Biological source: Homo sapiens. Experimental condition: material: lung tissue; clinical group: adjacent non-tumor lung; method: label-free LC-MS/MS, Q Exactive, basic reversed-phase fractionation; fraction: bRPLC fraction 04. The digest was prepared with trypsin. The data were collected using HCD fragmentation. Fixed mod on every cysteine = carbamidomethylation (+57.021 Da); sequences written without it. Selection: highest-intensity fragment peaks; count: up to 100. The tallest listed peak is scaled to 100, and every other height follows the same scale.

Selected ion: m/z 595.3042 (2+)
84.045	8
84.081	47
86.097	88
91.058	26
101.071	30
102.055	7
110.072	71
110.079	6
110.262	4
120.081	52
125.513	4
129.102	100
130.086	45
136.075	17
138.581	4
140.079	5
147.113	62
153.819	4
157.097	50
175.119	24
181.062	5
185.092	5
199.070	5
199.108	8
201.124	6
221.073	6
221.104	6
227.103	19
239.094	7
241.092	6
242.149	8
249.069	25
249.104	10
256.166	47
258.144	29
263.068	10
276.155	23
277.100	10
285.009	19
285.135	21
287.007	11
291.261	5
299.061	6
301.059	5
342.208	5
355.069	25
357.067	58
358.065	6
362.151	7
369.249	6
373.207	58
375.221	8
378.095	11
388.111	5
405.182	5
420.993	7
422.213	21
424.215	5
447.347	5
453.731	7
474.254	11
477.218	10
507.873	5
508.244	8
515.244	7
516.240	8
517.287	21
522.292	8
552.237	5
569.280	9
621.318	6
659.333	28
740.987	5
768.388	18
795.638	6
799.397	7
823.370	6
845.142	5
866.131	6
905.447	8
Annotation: 147.11 y1+, 276.16 y2+, 373.21 y3+, 474.25 y4+, 621.32 y5+, 768.39 y6+, 905.45 y7+, 157.10 b1+, 422.21 b3+, 569.28 b4+, 130.09 y1-NH3+, 258.14 y2-H2O+, 508.24 y8-H2O++, 405.18 b3-NH3+, 129.10 a1+, 199.11 int(TP), 227.10 int(PE), 285.14 int(HF), 84.05 imm. E-H2O, 84.08 imm. K-NH3, 86.10 imm. L/I, 101.07 imm. Q, 102.06 imm. E, 110.07 imm. H, 120.08 imm. F
Rank 1: (+43.01)-LQHFFTPEK
Match confidence: 0.99
Calculated monoisotopic mass: 1188.5928 Da
Precursor mass error: +0.9 ppm
Explained intensity: 58%
Bonds covered: 8 of 8
From protein: Rho guanine nucleotide exchange factor 10 (ARHGEF10, O15013)
Residues: 1014-1022
Protein's organism: Homo sapiens
Observed mass: 1188.594 Da